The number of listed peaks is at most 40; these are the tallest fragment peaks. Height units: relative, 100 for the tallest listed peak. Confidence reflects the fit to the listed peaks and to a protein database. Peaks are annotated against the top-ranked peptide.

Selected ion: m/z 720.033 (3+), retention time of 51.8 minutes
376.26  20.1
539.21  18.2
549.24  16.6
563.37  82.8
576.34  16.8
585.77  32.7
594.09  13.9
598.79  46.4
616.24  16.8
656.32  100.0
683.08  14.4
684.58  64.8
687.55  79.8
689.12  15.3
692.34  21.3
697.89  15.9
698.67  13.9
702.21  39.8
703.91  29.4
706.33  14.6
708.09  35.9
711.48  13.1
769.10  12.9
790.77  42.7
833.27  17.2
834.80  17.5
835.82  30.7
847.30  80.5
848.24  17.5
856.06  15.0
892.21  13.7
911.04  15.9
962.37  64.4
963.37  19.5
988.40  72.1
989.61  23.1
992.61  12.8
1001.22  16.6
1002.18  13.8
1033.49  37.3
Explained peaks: b8(2+) 563.37; y10(2+) 585.77; y4 594.09; b9(2+) 598.79; b4 616.24; b10(2+) 656.32; b11(2+) 684.58; b5 687.55; y7 847.30; y7 M+1 848.24; b15(2+) 911.04; y8 962.37; y8 M+1 963.37; b7 988.40; b16(2+) 992.61; y9 1033.49
Matches:
1) (+229.16)-SLSVAWDHADGPVQQYR (confident)
Theoretical neutral mass: 2157.0806 Da
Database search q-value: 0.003
Measured neutral mass: 2157.077 Da
Peptide ends: one end was not made by the enzyme

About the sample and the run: Organism: Sus scrofa domesticus. Digestion protease: trypsin. MS2 spectra: CID, acquired on Orbitrap Fusion Lumos. Fragment masses are of low resolution, good to about 0.5 m/z.